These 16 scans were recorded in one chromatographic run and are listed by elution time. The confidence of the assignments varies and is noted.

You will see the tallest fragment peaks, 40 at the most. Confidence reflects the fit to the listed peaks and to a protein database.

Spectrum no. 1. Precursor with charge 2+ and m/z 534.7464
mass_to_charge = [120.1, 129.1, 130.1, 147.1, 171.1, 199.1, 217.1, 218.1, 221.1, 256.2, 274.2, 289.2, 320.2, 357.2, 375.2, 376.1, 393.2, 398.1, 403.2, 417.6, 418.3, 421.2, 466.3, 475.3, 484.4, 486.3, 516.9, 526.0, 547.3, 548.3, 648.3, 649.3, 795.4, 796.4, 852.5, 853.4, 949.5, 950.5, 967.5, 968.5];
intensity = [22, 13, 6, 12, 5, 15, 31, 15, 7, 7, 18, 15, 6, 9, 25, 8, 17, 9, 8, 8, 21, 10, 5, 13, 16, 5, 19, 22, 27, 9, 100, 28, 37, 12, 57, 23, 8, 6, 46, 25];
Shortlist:
1. TN[Deamidated]GFTEEAAK | confident, 99%
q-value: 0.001; Measured neutral mass: 1067.478 Da
Fragment ions: Imm-F = 120.1 | y1-H2O = 129.1 | y1 = 147.1 | b2-H2O = 199.1 | b2 = 217.1 | y2 = 218.1 | b3-H2O = 256.2 | b3 or y5 2+ = 274.2 | y3 = 289.2 | a4 = 393.2 | b4-H2O = 403.2 | y4 = 418.3 | b4 = 421.2 | y9-H2O 2+ = 475.3 | y9 2+ = 484.4 | prec-H2O 2+ = 526.0 | y5 = 547.3 | y5 iso1 = 548.3 | y6 = 648.3 | y6 iso1 = 649.3 | y7 = 795.4 | y7 iso1 = 796.4 | y8 = 852.5 | y8 iso1 = 853.4 | y9-H2O = 949.5 | y9 = 967.5 | y9 iso1 = 968.5

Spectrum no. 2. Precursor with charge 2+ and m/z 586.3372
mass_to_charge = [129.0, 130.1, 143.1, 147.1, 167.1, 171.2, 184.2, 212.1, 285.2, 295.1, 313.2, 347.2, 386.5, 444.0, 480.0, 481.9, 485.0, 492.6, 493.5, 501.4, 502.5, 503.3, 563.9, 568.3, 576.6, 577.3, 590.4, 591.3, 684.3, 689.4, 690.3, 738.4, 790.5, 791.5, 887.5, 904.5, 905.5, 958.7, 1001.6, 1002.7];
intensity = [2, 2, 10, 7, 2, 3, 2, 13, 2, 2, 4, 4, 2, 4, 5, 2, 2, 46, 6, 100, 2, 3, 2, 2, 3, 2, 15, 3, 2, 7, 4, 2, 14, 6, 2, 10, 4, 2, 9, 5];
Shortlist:
1. GLPNTVSGVTVK | confident, 99%
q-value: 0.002; Measured neutral mass: 1170.660 Da
Fragment ions: y1-H2O = 129.0 | a2 = 143.1 | y1 = 147.1 | b2 = 171.2 | y3 = 347.2 | y9-H2O 2+ = 444.0 | y10-H2O 2+ = 492.6 | y10 2+ = 501.4 | y5 = 503.3 | y6 = 590.4 | y6 iso1 = 591.3 | y7 = 689.4 | y7 iso1 = 690.3 | y8 = 790.5 | y8 iso1 = 791.5 | y9 = 904.5 | y9 iso1 = 905.5 | y10 = 1001.6 | y10 iso1 = 1002.7

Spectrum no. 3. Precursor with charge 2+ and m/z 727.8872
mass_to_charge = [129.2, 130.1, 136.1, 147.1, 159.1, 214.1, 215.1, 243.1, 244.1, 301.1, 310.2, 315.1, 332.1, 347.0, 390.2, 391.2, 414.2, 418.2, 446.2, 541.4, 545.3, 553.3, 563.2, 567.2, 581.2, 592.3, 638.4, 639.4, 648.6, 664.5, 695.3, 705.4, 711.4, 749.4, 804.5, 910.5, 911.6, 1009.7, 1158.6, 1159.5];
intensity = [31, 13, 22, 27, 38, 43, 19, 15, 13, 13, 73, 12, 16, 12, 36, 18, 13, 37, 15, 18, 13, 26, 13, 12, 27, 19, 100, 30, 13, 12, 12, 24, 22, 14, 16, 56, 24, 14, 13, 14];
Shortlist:
1. MSINVGSQPPPVTK | confident, 99%
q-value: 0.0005; Measured neutral mass: 1453.760 Da
Fragment ions: y1-H2O = 129.2 | y1 = 147.1 | b3 = 332.1 | a4 = 418.2 | b4 = 446.2 | y5 = 541.4 | b5 = 545.3 | y11-H2O 2+ = 553.3 | y6 = 638.4 | y6 iso1 = 639.4 | y7-NH3 = 749.4 | y9 = 910.5 | y9 iso1 = 911.6 | y10 = 1009.7

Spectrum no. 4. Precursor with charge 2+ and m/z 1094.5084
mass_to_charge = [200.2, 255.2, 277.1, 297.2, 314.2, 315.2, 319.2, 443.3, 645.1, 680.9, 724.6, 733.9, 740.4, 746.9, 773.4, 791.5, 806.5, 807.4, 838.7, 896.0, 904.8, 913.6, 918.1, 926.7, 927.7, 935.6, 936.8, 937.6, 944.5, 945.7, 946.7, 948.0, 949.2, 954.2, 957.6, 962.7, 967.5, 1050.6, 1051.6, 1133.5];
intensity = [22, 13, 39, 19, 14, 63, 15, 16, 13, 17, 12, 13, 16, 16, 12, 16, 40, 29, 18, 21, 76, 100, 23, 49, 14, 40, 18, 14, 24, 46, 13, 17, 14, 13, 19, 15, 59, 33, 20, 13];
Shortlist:
1. AKNPDDVSYM[Oxidation]PFPYNIDGK via the M+1 peak | leaning, 80%
2. something else | doubtful, 20%
Measured neutral mass: 2187.002 Da (M+1 peak)
Fragment ions: b2 = 200.2 | b3-NH3 = 297.2 | b3 = 314.2 | y3 = 319.2 | y11 2+ = 680.9 | y12 2+ = 724.6 | b7 = 740.4 | y7 = 806.5 | y9 = 1050.6 | y9 iso1 = 1051.6

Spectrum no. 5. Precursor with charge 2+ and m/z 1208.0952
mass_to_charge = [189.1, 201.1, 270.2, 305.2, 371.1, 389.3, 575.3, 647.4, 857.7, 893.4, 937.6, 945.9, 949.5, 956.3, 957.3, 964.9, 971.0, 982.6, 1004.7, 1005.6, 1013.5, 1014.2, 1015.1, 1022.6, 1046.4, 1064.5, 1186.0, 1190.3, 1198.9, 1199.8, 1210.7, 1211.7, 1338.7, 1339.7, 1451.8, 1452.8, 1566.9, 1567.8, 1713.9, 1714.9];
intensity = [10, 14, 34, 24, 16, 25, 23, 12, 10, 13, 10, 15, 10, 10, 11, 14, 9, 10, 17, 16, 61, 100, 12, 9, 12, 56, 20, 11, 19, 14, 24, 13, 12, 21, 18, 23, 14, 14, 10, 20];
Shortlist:
1. STVTPSQFDLQSTEFVRADSAK via the M+1 peak | confident, 98%
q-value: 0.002; Measured neutral mass: 2414.176 Da (M+1 peak)
Fragment ions: b2 = 189.1 | y2-NH3 = 201.1 | b3-H2O = 270.2 | y3 = 305.2 | b4-H2O = 371.1 | b4 = 389.3 | y6 = 647.4 | y15 2+ = 857.7 | y8 = 893.4 | y18-H2O 2+ = 1004.7 | y18 2+ = 1013.5 | y9 = 1022.6 | prec-H2O 2+ = 1198.9 | y11 = 1210.7 | y11 iso1 = 1211.7 | y12 = 1338.7 | y13 = 1451.8 | y14 = 1566.9 | y14 iso1 = 1567.8 | y15 = 1713.9

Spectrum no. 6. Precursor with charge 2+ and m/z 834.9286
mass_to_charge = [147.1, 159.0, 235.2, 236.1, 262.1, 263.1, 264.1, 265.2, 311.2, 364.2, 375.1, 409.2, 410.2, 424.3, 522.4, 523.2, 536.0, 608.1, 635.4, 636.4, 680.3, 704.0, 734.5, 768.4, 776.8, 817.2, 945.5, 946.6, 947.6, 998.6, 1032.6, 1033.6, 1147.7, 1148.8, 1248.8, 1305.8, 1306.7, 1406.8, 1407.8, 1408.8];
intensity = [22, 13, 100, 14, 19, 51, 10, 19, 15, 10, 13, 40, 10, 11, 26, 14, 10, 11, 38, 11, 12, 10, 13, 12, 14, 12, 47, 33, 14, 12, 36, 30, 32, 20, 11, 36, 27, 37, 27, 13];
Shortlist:
1. VYTGTN[Deamidated]SPNVLLFDK | leaning, 65%
2. VYTGTNSPN[Deamidated]VLLFDK | doubtful, 30%
Localization is not certain.
Measured neutral mass: 1667.843 Da
Fragment ions, assuming the first: y1 = 147.1 | a2 = 235.2 | y2 = 262.1 | b2 = 263.1 | b3 = 364.2 | y3 = 409.2 | y3 iso1 = 410.2 | y4 or b5 = 522.4 | y5 = 635.4 | y5 iso1 = 636.4 | y13 2+ = 704.0 | y6 = 734.5 | y8 = 945.5 | y8 iso1 = 946.6 | y9 = 1032.6 | y10 = 1147.7 | y10 iso1 = 1148.8 | y11 = 1248.8 | y12 = 1305.8 | y12 iso1 = 1306.7 | y13 = 1406.8

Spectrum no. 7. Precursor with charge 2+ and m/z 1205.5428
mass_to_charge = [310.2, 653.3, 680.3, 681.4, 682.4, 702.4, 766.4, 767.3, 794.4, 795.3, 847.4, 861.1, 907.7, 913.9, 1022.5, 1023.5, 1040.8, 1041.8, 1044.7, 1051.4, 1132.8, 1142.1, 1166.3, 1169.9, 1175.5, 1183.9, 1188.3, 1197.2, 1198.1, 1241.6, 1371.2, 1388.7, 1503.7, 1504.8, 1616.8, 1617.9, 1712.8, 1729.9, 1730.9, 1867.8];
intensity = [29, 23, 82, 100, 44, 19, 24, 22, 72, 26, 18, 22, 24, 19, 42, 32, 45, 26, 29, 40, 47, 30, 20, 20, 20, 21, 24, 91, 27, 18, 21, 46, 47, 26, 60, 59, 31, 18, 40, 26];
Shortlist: not identified
Measured neutral mass: 2409.071 Da

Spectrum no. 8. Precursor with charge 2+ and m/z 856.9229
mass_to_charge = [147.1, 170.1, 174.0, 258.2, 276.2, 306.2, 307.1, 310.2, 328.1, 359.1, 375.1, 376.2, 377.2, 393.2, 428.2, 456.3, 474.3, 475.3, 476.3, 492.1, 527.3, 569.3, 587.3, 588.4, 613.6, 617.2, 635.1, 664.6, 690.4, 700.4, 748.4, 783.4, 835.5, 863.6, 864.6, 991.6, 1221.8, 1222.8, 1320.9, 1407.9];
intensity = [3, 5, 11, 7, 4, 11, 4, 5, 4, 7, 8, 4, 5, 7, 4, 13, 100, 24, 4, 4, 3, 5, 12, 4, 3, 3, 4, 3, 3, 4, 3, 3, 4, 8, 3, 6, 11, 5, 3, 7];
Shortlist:
1. SW[Dioxidation]SVTEQYLIPTEK | fairly confident, 90%
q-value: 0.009; Measured neutral mass: 1711.831 Da
Fragment ions: y1 = 147.1 | y2-H2O = 258.2 | y2 = 276.2 | b2 = 306.2 | b3-H2O = 375.1 | y3 = 377.2 | b3 = 393.2 | y4-H2O = 456.3 | y4 = 474.3 | y4 iso1 = 475.3 | b4 = 492.1 | y5-H2O = 569.3 | y5 = 587.3 | y5 iso1 = 588.4 | y6 = 700.4 | y7 = 863.6 | y7 iso1 = 864.6 | y8 = 991.6 | y10 = 1221.8 | y10 iso1 = 1222.8 | y11 = 1320.9 | y12 = 1407.9

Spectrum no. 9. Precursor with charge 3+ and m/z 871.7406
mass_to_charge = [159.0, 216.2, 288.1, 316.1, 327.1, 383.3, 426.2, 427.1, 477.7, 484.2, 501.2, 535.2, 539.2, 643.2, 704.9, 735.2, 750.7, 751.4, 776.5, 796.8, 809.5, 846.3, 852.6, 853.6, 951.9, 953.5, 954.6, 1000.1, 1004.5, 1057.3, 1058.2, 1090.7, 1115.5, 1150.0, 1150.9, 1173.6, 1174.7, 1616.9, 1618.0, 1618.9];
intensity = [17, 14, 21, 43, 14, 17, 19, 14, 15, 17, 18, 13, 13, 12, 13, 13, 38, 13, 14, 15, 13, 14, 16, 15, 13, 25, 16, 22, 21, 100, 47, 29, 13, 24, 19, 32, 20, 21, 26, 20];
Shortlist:
1. WEGQPDTWNPTQGYTGNANLHVK | fairly confident, 90%
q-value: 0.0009; Measured neutral mass: 2612.200 Da
Fragment ions: a2 = 288.1 | b2 = 316.1 | y3 = 383.3 | b4-NH3 = 484.2 | b4 = 501.2 | y14 2+ = 750.7 | y8 = 852.6 | y9 = 953.5 | y9 iso1 = 954.6 | y19 2+ = 1057.3 | y21 2+ = 1150.0 | y11 = 1173.6 | y11 iso1 = 1174.7

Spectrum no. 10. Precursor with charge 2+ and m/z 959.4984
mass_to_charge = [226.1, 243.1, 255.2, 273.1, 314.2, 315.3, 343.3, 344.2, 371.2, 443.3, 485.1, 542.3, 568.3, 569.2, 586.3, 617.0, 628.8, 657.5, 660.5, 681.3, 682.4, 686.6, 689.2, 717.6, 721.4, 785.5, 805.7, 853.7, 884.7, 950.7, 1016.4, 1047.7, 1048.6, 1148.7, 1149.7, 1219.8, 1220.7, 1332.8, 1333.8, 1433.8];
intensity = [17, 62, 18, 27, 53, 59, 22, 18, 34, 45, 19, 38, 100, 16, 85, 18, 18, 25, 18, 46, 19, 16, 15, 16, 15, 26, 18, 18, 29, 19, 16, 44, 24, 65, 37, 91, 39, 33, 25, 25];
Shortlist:
1. [Formyl]-DVAGNTLATYVQDVKPAK | fairly confident, 85%
2. something else | doubtful, 15%
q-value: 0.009; Measured neutral mass: 1916.982 Da
Fragment ions: b2-NH3 = 226.1 | b2 = 243.1 | b3 = 314.2 | y3 = 315.3 | a4 = 343.3 | b4 = 371.2 | y4 = 443.3 | y5 = 542.3 | b6-H2O = 568.3 | b6 = 586.3 | y6 = 657.5 | b7-H2O = 681.3 | y13 2+ = 717.6 | y7 = 785.5 | y8 = 884.7 | prec-H2O 2+ = 950.7 | b10-H2O = 1016.4 | y9 = 1047.7 | y9 iso1 = 1048.6 | y10 = 1148.7 | y10 iso1 = 1149.7 | y11 = 1219.8 | y11 iso1 = 1220.7 | y12 = 1332.8 | y12 iso1 = 1333.8 | y13 = 1433.8

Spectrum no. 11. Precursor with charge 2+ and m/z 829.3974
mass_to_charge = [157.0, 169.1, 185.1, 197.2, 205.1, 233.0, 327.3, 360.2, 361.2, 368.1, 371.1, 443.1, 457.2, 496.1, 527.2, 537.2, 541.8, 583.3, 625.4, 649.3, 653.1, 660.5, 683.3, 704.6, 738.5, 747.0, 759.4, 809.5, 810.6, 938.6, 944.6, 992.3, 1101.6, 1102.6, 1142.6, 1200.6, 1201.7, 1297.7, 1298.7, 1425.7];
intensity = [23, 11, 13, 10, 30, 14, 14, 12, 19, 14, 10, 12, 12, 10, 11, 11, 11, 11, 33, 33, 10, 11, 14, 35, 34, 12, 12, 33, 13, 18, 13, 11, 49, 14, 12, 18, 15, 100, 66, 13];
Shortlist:
1. TMQPVYEAIESYAR | confident, 99%
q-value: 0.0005; Measured neutral mass: 1656.780 Da
Fragment ions: a2 = 205.1 | b2 = 233.0 | b3 = 361.2 | y5 = 625.4 | y11 2+ = 649.3 | y12-H2O 2+ = 704.6 | y6 = 738.5 | y7 = 809.5 | y7 iso1 = 810.6 | y8 = 938.6 | y9 = 1101.6 | y9 iso1 = 1102.6 | y10 = 1200.6 | y10 iso1 = 1201.7 | y11 = 1297.7 | y11 iso1 = 1298.7 | y12 = 1425.7

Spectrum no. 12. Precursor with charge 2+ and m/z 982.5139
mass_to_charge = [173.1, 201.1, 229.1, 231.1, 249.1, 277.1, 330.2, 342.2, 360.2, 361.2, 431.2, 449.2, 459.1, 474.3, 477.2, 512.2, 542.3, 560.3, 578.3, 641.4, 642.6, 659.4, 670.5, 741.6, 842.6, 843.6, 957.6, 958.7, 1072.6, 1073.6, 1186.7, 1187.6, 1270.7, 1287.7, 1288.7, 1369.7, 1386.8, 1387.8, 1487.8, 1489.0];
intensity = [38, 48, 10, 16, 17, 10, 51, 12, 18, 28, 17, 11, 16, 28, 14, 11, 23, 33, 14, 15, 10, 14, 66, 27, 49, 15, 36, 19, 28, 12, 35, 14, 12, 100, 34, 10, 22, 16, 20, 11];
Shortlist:
1. TVEFTVTNDN[Deamidated]TAPVLTLK | confident, 98%
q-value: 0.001; Measured neutral mass: 1963.013 Da
Fragment ions: a2 = 173.1 | b2 = 201.1 | b3 = 330.2 | y3 = 361.2 | a4 = 449.2 | b4-H2O = 459.1 | y4 = 474.3 | b4 = 477.2 | b5-H2O = 560.3 | b5 = 578.3 | b6-H2O = 659.4 | y6 = 670.5 | y7 = 741.6 | y8 = 842.6 | y8 iso1 = 843.6 | y9 = 957.6 | y9 iso1 = 958.7 | y10 = 1072.6 | y10 iso1 = 1073.6 | y11 = 1186.7 | y11 iso1 = 1187.6 | y12-NH3 = 1270.7 | y12 = 1287.7 | y12 iso1 = 1288.7 | y13-NH3 = 1369.7 | y13 = 1386.8 | y13 iso1 = 1387.8 | y14 = 1487.8 | y14 iso1 = 1489.0

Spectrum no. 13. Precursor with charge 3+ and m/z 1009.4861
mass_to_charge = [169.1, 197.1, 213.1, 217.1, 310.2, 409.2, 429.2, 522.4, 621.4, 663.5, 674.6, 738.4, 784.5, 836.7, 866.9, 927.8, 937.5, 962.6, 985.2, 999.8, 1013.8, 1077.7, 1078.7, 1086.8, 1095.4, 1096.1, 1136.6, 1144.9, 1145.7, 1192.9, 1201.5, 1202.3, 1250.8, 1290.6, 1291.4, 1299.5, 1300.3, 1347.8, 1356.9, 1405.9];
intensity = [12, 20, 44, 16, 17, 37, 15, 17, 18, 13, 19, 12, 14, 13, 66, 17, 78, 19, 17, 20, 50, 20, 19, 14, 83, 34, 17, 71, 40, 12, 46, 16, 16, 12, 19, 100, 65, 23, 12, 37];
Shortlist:
1. TDPDPVIVYGDYNNDGNVDALDFAGLKK via the M+1 peak | fairly confident, 90%
2. TDPDPVIVYGDYN[Deamidated]NDGNVDALDFAGLKK | doubtful, 5%
The 1 Da shift has two readings: isotope or deamidation.
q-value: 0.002; Measured neutral mass: 3025.436 Da (M+1 peak)
Fragment ions, assuming the first: b2 = 217.1 | b4 = 429.2 | y6 = 663.5 | y13 2+ = 674.6 | b7 = 738.4 | y24 3+ = 866.9 | y17 2+ = 927.8 | y26 3+ = 937.5 | y9 = 962.6 | y18 2+ = 985.2 | y19 2+ = 1013.8 | y10 = 1077.7 | y20 2+ = 1095.4 | y21 2+ = 1144.9 | y22 2+ = 1201.5 | y23 2+ = 1250.8 | b24 2+ = 1291.4 | y24 2+ = 1299.5 | y13 = 1347.8 | y25 2+ = 1356.9

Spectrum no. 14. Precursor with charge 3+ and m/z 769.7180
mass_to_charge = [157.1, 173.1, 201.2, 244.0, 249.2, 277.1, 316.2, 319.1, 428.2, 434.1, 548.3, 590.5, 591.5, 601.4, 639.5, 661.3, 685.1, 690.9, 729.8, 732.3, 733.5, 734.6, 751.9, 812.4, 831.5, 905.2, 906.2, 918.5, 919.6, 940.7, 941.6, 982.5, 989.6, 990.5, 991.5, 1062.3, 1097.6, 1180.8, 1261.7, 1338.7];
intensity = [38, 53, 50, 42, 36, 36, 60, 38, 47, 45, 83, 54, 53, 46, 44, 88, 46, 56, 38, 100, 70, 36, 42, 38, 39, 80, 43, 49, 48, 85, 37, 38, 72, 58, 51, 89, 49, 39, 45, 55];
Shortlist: not identified
Measured neutral mass: 2306.132 Da

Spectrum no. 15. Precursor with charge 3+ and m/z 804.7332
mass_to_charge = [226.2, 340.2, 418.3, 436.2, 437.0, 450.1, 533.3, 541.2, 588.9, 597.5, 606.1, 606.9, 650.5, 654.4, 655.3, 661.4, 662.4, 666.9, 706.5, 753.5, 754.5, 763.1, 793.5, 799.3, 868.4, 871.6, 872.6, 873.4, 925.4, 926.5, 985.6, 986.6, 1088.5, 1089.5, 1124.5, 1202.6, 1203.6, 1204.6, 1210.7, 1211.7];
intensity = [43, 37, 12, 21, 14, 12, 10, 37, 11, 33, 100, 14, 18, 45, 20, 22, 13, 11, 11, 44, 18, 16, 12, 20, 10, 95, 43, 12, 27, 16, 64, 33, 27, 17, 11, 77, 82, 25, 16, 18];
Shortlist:
1. [Formyl]-DIFHIVDGYNPQNPIQDGTIK | fairly confident, 85%
2. something else | doubtful, 15%
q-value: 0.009; Measured neutral mass: 2411.178 Da
Fragment ions: y4 = 418.3 | y8 2+ = 436.2 | y5 = 533.3 | b4 = 541.2 | y11 2+ = 606.1 | b11 2+ = 650.5 | b5 = 654.4 | b5 iso1 = 655.3 | y6 = 661.4 | b6 = 753.5 | b6 iso1 = 754.5 | b7 = 868.4 | y8 = 871.6 | y8 iso1 = 872.6 | b8 = 925.4 | b8 iso1 = 926.5 | y9 = 985.6 | y9 iso1 = 986.6 | b9 = 1088.5 | b9 iso1 = 1089.5 | b20-H2O 2+ = 1124.5 | b10 = 1202.6 | y11 = 1210.7

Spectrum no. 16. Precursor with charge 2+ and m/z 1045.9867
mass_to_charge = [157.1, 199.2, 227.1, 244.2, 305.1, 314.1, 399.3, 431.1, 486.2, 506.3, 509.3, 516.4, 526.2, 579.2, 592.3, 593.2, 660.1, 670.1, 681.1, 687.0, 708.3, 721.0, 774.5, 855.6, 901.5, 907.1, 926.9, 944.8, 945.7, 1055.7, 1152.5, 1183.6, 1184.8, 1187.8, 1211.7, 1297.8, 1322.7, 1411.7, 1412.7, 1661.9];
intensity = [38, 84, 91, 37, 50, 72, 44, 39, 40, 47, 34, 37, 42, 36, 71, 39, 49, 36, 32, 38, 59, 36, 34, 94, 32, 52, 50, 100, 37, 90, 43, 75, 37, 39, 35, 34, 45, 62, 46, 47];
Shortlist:
1. TTPESYDLQSLFSDMVEK via the M+1 peak | confident, 99%
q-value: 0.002; Measured neutral mass: 2089.959 Da (M+1 peak)
Fragment ions: y4 = 506.3 | b5 = 516.4 | y10 2+ = 592.3 | y6 = 708.3 | y7 = 855.6 | y16 2+ = 944.8 | y9 = 1055.7 | y10 = 1183.6 | y10 iso1 = 1184.8 | y12 = 1411.7 | y12 iso1 = 1412.7 | y14 = 1661.9

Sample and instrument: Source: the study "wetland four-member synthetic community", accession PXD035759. A four-species synthetic wetland community (cellulolytic fermenter, sulfate reducer, hydrogenotrophic and acetoclastic methanogens) was grown on cellulose for 7 days, with or without daily sulfate addition, to study cross-feeding and the response to sulfate intrusion. Conditions of this sample: organism: Ruminiclostridium cellulolyticum + Desulfovibrio vulgaris + Methanospirillum hungatei + Methanosaeta concilii; strain: H10 + Hildenborough + JF-1 + GP6; material: cells (quad-culture cell pellet); medium: modified VM medium with 10 g/L cellulose. The enzyme used for digestion was trypsin. The instrument was LTQ Orbitrap Elite, and the fragmentation method was HCD. Fragments were measured at unit resolution, so match them within 0.5 m/z.